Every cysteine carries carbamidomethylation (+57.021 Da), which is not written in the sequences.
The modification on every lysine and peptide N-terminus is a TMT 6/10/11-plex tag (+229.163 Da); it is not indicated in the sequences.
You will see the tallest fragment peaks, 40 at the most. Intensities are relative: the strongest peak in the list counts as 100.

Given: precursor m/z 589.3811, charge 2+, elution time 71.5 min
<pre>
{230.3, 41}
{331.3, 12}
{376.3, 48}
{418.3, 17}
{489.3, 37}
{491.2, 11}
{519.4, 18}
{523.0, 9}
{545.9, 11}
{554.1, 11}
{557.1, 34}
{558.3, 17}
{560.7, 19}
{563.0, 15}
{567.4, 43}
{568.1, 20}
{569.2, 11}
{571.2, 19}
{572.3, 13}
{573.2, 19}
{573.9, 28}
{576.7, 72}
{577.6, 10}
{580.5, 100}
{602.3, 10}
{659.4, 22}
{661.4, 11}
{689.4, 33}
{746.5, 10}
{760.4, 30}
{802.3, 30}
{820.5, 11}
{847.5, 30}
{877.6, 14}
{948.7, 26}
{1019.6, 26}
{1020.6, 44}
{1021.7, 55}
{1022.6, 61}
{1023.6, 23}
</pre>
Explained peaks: {"331.3": "b1", "376.3": "y1", "418.3": "b2", "489.3": "y2", "491.2": "a3", "519.4": "b3", "580.5": "prec-H2O^2", "602.3": "y3", "659.4": "y4", "661.4": "a5", "689.4": "b5", "760.4": "y5", "802.3": "b6", "847.5": "y6"}
Sequence: TSTGILK (prob. 0.99)
Modifications: only the fixed ones | Elemental formula: C47[13C]8H98N10[15N]2O15 | Calculated monoisotopic mass: 1176.7484 Da | Mass error: -0.6 ppm | Explained intensity: 38% | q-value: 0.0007 | Neutral mass: 1176.748 Da | Order taken from the database: none

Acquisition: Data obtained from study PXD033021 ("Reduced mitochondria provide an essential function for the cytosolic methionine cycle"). The sample is from Paratrimastix pyriformis. Sample details: material: cells; tmt channels: differential centrifugation subcellular fractions (LOPIT). The protease used was trypsin. The instrument in this experiment was Orbitrap Fusion; ions were fragmented by CID. Fragments were measured at unit resolution, so match them within 0.5 m/z.